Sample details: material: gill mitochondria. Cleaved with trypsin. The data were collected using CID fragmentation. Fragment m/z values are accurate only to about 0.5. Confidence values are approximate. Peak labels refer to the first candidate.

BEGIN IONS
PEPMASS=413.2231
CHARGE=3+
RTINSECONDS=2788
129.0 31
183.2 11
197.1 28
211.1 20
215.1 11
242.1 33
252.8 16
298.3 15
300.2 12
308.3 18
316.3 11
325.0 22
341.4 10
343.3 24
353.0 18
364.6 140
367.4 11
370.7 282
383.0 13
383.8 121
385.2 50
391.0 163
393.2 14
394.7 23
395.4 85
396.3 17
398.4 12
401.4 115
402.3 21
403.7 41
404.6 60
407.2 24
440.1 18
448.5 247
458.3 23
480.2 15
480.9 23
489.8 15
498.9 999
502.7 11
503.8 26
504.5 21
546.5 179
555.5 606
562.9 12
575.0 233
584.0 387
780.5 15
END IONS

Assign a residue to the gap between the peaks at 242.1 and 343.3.
Gap of 101.2 observed, consistent with residue mass 101.0 for threonine (T).

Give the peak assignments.
504.5  y4
391.0  y6++ +YL
448.5  y7++ +D
498.9  y8++ +T
555.5  y9++ +L
370.7  y9+++
584.0  y10++ +G
129.0  b2 +AG
242.1  b3 +L
343.3  b4 +T
458.3  b5 +D
546.5  y9-H2O++
364.6  y9-H2O+++
575.0  y10-H2O++
383.8  y10-H2O+++
325.0  b4-H2O
407.2  precursor-H2O+++

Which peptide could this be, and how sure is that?
AGLTDYLNSKR - 0.99

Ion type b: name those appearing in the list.
b2, b3, b4 and b5.

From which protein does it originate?
Aminopeptidase N (A0A8W8MFB7), residues 2324 to 2334; number of other genes with the same peptide: 1.